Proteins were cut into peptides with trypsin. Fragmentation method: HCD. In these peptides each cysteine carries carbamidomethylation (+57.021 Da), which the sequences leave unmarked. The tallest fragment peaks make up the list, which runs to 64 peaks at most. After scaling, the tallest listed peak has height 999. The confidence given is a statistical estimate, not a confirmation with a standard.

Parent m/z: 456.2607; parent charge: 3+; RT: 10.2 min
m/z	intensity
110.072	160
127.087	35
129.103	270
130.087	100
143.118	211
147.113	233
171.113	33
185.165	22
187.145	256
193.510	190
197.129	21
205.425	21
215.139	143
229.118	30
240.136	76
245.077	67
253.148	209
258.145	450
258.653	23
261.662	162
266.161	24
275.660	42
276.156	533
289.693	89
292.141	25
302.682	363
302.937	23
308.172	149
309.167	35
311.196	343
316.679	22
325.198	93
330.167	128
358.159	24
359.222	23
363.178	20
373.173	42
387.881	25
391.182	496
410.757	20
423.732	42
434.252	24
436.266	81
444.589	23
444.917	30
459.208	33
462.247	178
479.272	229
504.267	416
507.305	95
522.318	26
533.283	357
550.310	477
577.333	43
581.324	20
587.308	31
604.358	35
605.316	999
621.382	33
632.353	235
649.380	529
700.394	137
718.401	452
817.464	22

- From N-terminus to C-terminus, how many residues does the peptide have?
  Residues: 12.

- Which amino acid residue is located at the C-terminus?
  Residue: lysine (K).

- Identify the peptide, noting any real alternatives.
  (carb)-AVHKAVLTIDEK
Confidence: near certain

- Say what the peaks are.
  y1 at 147.113, y2 at 276.156, y3 at 391.182, y4 at 504.267, y5 at 605.316, y6 at 718.401, y7 at 817.464, y10^2+ at 577.333, b4 at 479.272, b5 at 550.310, b5^2+ at 275.660, b6 at 649.380, b6^2+ at 325.198, y1-H2O at 129.103, y1-NH3 at 130.087, y2-H2O at 258.145, y3-H2O at 373.173, y5-H2O at 587.308, y6-H2O at 700.394, b4-NH3 at 462.247, b5-NH3 at 533.283, b6-NH3 at 632.353, b6-NH3^2+ at 316.679, a5 at 522.318, a6 at 621.382, internal-AV-CO at 143.118, internal-AV at 171.113, internal-LT-CO at 187.145, internal-LT-H2O at 197.129, internal-LT at 215.139, internal-ID at 229.118, internal-DE at 245.077, internal-HK at 266.161, internal-TID at 330.167, internal-IDE at 358.159, internal-VHKA at 436.266, internal-TIDE at 459.208, imm(H) at 110.072